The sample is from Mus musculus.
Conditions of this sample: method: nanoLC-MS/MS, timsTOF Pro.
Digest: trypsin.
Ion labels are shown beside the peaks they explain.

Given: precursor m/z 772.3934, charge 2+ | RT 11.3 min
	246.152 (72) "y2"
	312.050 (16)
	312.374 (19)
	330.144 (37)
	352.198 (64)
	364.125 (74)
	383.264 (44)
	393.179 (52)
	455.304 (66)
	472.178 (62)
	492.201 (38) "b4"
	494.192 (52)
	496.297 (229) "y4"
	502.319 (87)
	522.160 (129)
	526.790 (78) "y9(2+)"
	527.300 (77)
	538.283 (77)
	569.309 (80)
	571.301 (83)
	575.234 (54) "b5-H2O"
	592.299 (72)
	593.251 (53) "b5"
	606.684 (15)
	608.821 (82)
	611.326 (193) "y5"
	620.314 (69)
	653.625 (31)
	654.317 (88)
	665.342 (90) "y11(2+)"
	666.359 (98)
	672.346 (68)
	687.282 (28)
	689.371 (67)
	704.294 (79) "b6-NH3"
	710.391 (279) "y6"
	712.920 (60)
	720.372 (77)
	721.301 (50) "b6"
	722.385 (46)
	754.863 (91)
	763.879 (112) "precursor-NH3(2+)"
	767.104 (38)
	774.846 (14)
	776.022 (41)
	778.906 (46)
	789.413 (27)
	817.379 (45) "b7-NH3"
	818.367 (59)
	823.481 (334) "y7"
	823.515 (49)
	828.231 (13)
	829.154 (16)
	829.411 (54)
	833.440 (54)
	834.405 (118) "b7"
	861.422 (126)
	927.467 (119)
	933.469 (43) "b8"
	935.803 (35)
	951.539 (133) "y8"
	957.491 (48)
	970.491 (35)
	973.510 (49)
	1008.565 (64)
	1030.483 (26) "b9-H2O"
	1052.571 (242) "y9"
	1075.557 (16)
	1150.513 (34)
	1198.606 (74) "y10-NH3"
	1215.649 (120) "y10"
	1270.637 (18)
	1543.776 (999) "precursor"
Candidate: DVNYTQLVDLHAR - 99%
Chemical formula: C67H106N20O22 | Precursor mass error: -4.4 ppm | Bond coverage: 9 of 12 | Specificity: one end was not made by the enzyme